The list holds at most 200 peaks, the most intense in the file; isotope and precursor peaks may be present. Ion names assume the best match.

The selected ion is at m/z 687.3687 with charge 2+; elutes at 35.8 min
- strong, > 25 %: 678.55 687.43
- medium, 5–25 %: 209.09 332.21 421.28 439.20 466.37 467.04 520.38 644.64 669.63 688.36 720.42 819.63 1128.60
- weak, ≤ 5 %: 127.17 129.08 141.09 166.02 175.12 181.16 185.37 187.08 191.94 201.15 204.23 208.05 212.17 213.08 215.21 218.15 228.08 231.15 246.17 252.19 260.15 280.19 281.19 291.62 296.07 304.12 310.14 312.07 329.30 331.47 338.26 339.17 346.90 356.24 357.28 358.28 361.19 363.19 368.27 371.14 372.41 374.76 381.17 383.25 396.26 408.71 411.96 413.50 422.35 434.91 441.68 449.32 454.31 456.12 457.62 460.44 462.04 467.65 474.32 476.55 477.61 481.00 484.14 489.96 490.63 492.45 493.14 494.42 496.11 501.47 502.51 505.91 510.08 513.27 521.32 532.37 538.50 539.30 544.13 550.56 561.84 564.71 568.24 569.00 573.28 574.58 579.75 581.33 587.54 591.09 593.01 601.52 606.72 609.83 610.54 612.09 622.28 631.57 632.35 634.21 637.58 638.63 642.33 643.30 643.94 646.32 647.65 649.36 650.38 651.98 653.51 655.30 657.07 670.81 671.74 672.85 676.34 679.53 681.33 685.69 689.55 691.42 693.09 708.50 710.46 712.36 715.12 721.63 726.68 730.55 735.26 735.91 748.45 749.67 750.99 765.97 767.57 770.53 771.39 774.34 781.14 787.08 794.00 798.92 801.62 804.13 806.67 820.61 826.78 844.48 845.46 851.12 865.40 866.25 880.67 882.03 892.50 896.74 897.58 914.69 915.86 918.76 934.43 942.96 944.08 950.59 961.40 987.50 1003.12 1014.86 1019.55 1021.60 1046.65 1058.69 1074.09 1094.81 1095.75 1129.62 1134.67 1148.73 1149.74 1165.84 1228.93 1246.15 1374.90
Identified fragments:
204.23 → y2 +GK
449.32 → y5 +GTS
550.56 → y6 +T
720.42 → y8 +AV
819.63 → y9 +V
1148.73 → y12 +ETV
532.37 → y6-18
801.62 → y9-18
209.09 → b2-17
338.26 → b3-17
439.20 → b4-17
538.50 → b5-17
637.58 → b6-17
708.50 → b7-17
806.67 → b8-18
678.55 → parent-18(2+)
820.61 → y9+i
1149.74 → y12+i
Plausible peptides:
1. QPETVVAVTGTSGK (99%)
Mods: none
Chemical formula: C58H100N16O22
Calculated monoisotopic mass: 1372.7198 Da
Error: +2.2 ppm
Intensity explained: 22%
Bonds covered: 6 of 13
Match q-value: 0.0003
Organism: Methylorubrum extorquens
Stretches of unproven order: Q1-P2, E3-V5, A7-V8, G10-S12, G13-K14

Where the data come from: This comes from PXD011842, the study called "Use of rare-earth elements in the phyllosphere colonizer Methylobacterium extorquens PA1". Sample: Methylorubrum extorquens PA1. Conditions of this sample: strain: PA1; material: bacterial cells. The protein sample was treated with trypsin for digestion. Instrument: Orbitrap Fusion, HCD. Fragment tolerance: 0.5 m/z.